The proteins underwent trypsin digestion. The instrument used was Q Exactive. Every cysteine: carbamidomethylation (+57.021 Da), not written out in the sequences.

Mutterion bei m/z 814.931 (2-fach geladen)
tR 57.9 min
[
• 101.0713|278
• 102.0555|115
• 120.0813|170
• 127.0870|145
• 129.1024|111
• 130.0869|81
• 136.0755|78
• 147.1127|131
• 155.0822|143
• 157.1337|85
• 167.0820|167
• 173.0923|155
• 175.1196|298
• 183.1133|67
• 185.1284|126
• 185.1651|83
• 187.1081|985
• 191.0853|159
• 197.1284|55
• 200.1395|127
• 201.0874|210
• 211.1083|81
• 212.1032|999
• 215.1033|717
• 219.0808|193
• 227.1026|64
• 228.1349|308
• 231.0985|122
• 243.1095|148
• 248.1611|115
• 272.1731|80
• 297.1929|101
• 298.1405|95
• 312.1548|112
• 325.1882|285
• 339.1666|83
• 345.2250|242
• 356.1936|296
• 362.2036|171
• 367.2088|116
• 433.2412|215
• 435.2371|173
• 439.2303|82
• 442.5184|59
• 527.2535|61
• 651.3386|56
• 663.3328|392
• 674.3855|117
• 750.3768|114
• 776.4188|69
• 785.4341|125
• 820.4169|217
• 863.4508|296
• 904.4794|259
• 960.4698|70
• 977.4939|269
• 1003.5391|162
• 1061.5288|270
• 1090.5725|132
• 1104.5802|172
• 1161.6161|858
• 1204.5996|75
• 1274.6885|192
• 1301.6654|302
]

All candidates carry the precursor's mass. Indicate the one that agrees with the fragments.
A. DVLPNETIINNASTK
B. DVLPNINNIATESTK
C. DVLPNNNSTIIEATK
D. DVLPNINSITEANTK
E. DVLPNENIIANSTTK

Chosen: D (DVLPNINSITEANTK).

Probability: 99%
What each peak is: 102.0555 imm(E), 129.1024 y_1-H2O+, 130.0869 y_1-NH3+, 147.1127 y_1+, 187.1081 a_2+, 215.1033 b_2+, 248.1611 y_2+, 325.1882 int. LPN, 362.2036 y_3+, 433.2412 y_4+, 439.2303 int. PNIN, 651.3386 y_12++, 663.3328 y_6+, 776.4188 y_7+, 863.4508 y_8+, 960.4698 y_9-NH3+, 977.4939 y_9+, 1090.5725 y_10+, 1301.6654 y_12+